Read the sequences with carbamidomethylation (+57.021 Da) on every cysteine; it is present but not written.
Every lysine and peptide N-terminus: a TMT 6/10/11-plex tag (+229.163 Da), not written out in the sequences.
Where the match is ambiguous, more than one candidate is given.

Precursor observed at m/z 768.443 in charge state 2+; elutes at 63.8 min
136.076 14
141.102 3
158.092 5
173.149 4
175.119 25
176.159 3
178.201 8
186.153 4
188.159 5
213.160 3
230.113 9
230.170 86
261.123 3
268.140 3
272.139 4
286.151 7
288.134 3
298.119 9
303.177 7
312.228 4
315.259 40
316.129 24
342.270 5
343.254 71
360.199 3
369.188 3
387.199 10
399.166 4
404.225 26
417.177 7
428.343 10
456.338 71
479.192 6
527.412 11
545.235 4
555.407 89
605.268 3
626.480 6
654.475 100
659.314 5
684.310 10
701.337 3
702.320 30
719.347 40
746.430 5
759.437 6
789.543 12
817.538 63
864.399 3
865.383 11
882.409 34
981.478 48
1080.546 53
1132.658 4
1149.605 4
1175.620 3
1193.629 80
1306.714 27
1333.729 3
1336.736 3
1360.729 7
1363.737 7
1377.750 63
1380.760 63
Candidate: LLVVYPW[Dioxidation]TQR [0.90]
Mods: dioxidation on W7 | Molecular formula: C70[13C]4H115N16[15N]O18 | Calculated mass: 1534.8711 Da | Bonds covered: 8 of 9 | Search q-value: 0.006 | Neutral mass: 1534.871 Da | Order not shown by the fragments: P6-W7
Assigned peaks:
y1+ 175.119
y2+ 303.177
y3+ 404.225
y5+ 719.347
y6+ 882.409
y7+ 981.478
y8+ 1080.546
y9+ 1193.629
b1+ 343.254
b2+ 456.338
b3+ 555.407
b4+ 654.475
b5+ 817.538
b7+ 1132.658
y1-NH3+ 158.092
y2-NH3+ 286.151
y3-NH3+ 387.199
y4-NH3+ 605.268
y5-H2O+ 701.337
y5-NH3+ 702.320
y6-H2O+ 864.399
y6-NH3+ 865.383
y9-H2O+ 1175.620
a1+ 315.259
a2+ 428.343
a3+ 527.412
a4+ 626.480
a5+ 789.543
precursor-H2O++ 759.437
LV internal 213.160
TQ internal 230.113
YP internal 261.123
PW[Dioxidation]-CO internal 288.134
LVV internal 312.228
PW[Dioxidation] internal 316.129
PW[Dioxidation]T-H2O internal 399.166
PW[Dioxidation]T internal 417.177
YPW[Dioxidation] internal 479.192
PW[Dioxidation]TQ internal 545.235
Y immonium 136.076
intact tag 230.170

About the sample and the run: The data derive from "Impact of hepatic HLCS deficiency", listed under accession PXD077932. Sample source (organism): Mus musculus. Liver lysed in 8 M urea/TEAB, digested with LysC and trypsin, TMT 10-plex labelled, basic pH reverse-phase fractionation into 24 fractions, each run 2 h on Easy nLC 1200 with Orbitrap Fusion Lumos, HCD MS2. Experimental condition: run type: fraction series; material: liver; genotype: Hlcs floxed; time: 24 h fasted; tmt mix: eGFP-injected control and iCre-injected Hlcs liver knockout; fraction: 24. Cleavage enzyme: trypsin. Mass spectrometer Orbitrap Fusion Lumos, fragmentation HCD.